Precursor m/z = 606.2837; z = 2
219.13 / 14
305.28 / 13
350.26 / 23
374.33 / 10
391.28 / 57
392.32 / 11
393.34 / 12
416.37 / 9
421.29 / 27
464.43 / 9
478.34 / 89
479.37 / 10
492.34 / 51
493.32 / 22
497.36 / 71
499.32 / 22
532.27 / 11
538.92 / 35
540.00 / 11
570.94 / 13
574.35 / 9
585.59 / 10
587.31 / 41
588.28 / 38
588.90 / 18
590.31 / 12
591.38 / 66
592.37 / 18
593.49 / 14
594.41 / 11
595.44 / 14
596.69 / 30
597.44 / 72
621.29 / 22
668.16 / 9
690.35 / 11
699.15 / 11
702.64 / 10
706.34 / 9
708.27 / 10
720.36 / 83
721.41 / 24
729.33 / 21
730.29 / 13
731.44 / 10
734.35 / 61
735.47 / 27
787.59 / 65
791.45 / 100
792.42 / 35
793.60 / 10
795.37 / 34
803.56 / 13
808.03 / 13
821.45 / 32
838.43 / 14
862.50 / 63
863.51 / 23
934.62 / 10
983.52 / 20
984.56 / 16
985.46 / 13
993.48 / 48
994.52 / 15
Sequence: FSDAAVDDMLK
Est. probability: 0.95
Theoretical neutral mass: 1210.5540 Da; Explained intensity: 44%; Protein match: Dentin matrix protein 4 (CGI_10028778, K1QIY5); Position in protein: 79-89; Species: Magallana gigas; Measured neutral mass: 1210.553 Da; Residues the ladder does not order: F1-D3, M9-K11
Fragment matches:
- b3+, 350.26
- y3-NH3+, 374.33
- y3+, 391.28
- y3+ iso1, 392.32
- a4+, 393.34
- b4+, 421.29
- b5+, 492.34
- b5+ iso1, 493.32
- b6+, 591.38
- b6+ iso1, 592.37
- prec-H2O++, 597.44
- y5+, 621.29
- b7+, 706.34
- y6+, 720.36
- y6+ iso1, 721.41
- y7+, 791.45
- y7+ iso1, 792.42
- b8+, 821.45
- y8+, 862.50
- y8+ iso1, 863.51

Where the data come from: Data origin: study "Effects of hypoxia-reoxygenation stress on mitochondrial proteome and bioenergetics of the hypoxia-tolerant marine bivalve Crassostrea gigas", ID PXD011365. The biological source of the sample is Magallana gigas. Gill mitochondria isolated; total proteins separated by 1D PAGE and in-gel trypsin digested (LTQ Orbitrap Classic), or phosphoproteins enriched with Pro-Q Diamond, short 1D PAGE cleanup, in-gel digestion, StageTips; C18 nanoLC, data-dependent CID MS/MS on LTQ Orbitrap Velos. Experimental condition: material: gill mitochondria; extract: phosphoprotein-enriched mitochondrial proteins. The digestion used trypsin. The fragment scans are low resolution (about ±0.5 m/z).